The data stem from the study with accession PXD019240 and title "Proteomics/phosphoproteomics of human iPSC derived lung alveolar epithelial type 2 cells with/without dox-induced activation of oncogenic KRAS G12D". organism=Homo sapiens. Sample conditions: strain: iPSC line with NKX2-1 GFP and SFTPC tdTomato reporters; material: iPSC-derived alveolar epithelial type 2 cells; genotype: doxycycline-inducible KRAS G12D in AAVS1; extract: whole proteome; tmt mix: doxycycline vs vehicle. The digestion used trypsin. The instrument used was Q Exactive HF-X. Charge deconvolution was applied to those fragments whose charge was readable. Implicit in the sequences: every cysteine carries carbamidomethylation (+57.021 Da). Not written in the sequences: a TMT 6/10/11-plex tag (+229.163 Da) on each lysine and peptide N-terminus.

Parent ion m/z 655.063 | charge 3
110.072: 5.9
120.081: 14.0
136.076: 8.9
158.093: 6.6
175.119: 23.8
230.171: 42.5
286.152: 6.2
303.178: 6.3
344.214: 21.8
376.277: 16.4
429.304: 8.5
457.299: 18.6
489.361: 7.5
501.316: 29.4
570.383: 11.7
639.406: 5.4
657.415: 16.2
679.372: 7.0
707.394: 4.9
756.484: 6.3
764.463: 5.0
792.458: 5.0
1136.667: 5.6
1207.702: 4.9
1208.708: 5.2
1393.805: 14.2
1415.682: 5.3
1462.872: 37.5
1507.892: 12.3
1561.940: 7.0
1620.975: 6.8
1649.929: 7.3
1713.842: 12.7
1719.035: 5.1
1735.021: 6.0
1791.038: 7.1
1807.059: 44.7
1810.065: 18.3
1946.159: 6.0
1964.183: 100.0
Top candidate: NLLSVAYKN[Deamidated]VVGAR
Probability correct: 99%
Molecular formula: C83[13C]8H153N21[15N]2O24
Monoisotopic mass: 1962.1668 Da
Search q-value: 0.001
Observed mass: 1962.167 Da
What each peak is: {"136.076": "Imm-Y", "158.093": "y1-NH3", "175.119": "y1", "230.171": "intact tag", "286.152": "y3-NH3", "303.178": "y3", "344.214": "b1", "429.304": "a2", "457.299": "b2", "501.316": "y5", "570.383": "b3", "639.406": "b4-H2O", "657.415": "b4", "707.394": "internal-AYKN[Deamidated]", "756.484": "b5", "1136.667": "y8", "1207.702": "y9", "1208.708": "y9 13C", "1393.805": "y11", "1462.872": "b9", "1561.940": "b10"}